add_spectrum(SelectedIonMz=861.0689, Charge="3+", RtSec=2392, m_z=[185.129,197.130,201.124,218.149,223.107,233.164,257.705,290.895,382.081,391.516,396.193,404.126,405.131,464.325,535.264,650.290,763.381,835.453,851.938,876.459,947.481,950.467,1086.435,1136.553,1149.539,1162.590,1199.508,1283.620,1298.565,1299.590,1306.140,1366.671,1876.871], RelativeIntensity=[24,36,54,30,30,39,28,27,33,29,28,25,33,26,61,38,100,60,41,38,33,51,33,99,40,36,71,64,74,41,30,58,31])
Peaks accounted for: 218.149 y2, 835.453 y7, 950.467 y8, 1136.553 y9, 1283.620 y10, 185.129 b2, 1199.508 b11, 1298.565 b12, 201.124 y2-NH3
Best match: LADMEGHETTNVFWDGFQWVAK
Conf.: 90%
Modified residues: none
Chemical formula: C118H165N29O35S
Theoretical neutral mass: 2580.1744 Da
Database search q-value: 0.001
Order not fixed by the main ion series: L1-A2, D3-N11, G16-V20, A21-K22

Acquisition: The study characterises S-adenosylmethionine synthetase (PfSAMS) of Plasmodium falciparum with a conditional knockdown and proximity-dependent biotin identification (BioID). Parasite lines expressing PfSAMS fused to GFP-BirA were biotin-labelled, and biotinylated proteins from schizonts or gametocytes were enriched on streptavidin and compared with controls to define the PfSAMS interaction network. Sample conditions: organism: Plasmodium falciparum; strain: NF54; extract: streptavidin pull-down of biotinylated proteins; method: nanoLC-MS/MS Orbitrap Exploris 480 DDA positive mode. The digestion used trypsin. Which fragmentation method? HCD.